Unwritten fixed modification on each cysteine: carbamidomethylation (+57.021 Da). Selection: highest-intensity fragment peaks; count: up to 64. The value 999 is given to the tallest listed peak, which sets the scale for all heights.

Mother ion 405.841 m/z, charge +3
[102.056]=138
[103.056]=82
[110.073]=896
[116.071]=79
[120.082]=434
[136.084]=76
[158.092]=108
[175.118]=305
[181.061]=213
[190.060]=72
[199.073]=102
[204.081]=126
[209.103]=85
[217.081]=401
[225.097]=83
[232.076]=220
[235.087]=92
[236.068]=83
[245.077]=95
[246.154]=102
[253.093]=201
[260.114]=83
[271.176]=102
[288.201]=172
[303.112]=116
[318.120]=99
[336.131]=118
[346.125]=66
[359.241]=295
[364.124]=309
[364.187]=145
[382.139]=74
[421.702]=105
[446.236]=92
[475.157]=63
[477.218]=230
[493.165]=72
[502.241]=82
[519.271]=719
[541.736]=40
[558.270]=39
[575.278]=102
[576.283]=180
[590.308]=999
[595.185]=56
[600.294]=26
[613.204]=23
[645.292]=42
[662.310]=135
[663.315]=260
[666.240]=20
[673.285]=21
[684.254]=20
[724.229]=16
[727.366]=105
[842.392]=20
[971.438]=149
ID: DEEDHACAIR (99%)
Modified residues: only the fixed ones
Formula: C47H74N16O20S
Calculated mass: 1214.4986 Da
Matched intensity: 65%
Measured neutral mass: 1214.501 Da
Explained peaks: 175.118 = y1 | 288.201 = y2 | 359.241 = y3 | 519.271 = y4 | 590.308 = y5 | 727.366 = y6 | 364.187 = y6^2 | 842.392 = y7 | 421.702 = y7^2 | 971.438 = y8 | 245.077 = b2 | 158.092 = y1-NH3 | 271.176 = y2-NH3 | 502.241 = y4-NH3 | 477.218 = y8-H2O^2 | 541.736 = y9-H2O^2 | 217.081 = a2 | 346.125 = a3 | 204.081 = internal-AC-CO | 209.103 = internal-HA | 225.097 = internal-DH-CO | 232.076 = internal-AC | 253.093 = internal-DH | 303.112 = internal-ACA | 102.056 = Imm-E | 110.073 = Imm-H

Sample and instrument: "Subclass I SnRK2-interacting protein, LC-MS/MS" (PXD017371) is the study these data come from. The sample analysed here came from Arabidopsis thaliana. Sample conditions: material: seedlings, GFP immunoprecipitate; extract: anti-GFP co-immunoprecipitation. For digestion, trypsin was used. Instrument used: TripleTOF 5600.